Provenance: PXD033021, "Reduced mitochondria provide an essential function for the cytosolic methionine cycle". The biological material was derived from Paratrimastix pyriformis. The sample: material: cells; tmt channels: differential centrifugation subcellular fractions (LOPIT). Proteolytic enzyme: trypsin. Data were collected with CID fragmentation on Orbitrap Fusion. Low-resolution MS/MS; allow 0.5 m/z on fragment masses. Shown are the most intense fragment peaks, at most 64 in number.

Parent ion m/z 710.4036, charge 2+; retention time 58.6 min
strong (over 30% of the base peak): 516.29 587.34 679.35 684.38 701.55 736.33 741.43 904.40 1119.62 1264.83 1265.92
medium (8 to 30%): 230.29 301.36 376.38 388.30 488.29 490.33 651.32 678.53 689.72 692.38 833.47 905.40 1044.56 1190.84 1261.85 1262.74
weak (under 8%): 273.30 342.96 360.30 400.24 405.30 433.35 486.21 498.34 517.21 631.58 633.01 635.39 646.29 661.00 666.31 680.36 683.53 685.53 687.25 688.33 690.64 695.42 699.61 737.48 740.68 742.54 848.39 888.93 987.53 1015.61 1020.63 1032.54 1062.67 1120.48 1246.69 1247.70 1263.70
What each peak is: 376.38 y1; 433.35 y2; 490.33 y3; 587.34 y4; 684.38 y5; 741.43 y6; 904.40 y7; 1032.54 y8; 1119.62 y9; 301.36 b1; 388.30 b2; 516.29 b3; 679.35 b4; 736.33 b5; 833.47 b6; 987.53 b8; 1044.56 b9; 1015.61 y8-NH3; 498.34 b3-H2O; 273.30 a1; 360.30 a2; 488.29 a3; 651.32 a4; 701.55 parent-H2O++; 517.21 b3 iso1; 680.36 b4 iso1; 685.53 y5 iso1; 737.48 b5 iso1; 742.54 y6 iso1; 905.40 y7 iso1; 1120.48 y9 iso1
Sequence: [TMT6plex]-ASQYGPPGGK[TMT6plex] [0.99]
Modified residues: a TMT 6/10/11-plex tag on the N-terminus and a TMT 6/10/11-plex tag on K10
Calculated monoisotopic mass: 1418.7924 Da
Matched intensity: 71%
Bonds covered: 9 of 9
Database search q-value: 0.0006
Organism: Paratrimastix pyriformis
Order not shown by the fragments: none